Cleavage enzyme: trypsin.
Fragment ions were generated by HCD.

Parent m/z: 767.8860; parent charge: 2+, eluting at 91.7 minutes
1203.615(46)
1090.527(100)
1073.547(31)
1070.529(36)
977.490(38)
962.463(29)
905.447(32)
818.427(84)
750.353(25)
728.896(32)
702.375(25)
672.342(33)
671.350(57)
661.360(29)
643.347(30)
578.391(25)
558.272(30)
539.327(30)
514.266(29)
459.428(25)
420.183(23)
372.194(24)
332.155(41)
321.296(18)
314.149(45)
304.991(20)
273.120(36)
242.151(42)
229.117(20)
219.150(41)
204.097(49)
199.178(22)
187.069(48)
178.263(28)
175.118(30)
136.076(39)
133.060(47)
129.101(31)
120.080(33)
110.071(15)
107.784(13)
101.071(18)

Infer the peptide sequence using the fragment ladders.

Neutral precursor mass: 1533.757 Da, from m/z 767.8860 at charge 2+.

y series from the C-terminal end, starting value H2O + H+ (19.018):
y1 133.060: +114.042 = N
y2 204.097: +71.037 = A
y3 332.155: +128.058 = Q
y 977.490: +645.335 = residues left unassigned
Going from the last y ion to the whole peptide (MH+): 557.27 = residues left unassigned

b ions: N-terminus first, starting mass one proton (1.007):
b 372.194: +371.187 = residues left unassigned
b 558.272: +186.078 = W
b 671.350: +113.078 = L/I
b 818.427: +147.077 = F
b 905.447: +87.020 = S
b 962.463: +57.016 = G
b 1090.527: +128.064 = Q
b 1203.615: +113.088 = L/I
Last b -> MH+ - H2O (whole peptide): 313.14 = residues left unassigned

The steps fix <371.187>WLFSGQLQAN, where a mass stands for residues that they leave open. Each L may be isoleucine.

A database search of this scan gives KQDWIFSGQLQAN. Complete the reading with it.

KQD accounts for the 371.187 gap (calc. 371.180).
Its calculated mass is 1533.758 Da, and the precursor gives 1533.757.

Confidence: almost certain, 99%
Annotated peaks: imm(Q) = 101.071; imm(F) = 120.080; y(1) = 133.060; y(2)-NH3 = 187.069; y(2) = 204.097; QL internal = 242.151; SGQ internal = 273.120; y(3) = 332.155; b(3) = 372.194; b(4) = 558.272; b(5) = 671.350; b(6) = 818.427; b(7) = 905.447; b(8) = 962.463; y(9) = 977.490; b(9) = 1090.527; b(10) = 1203.615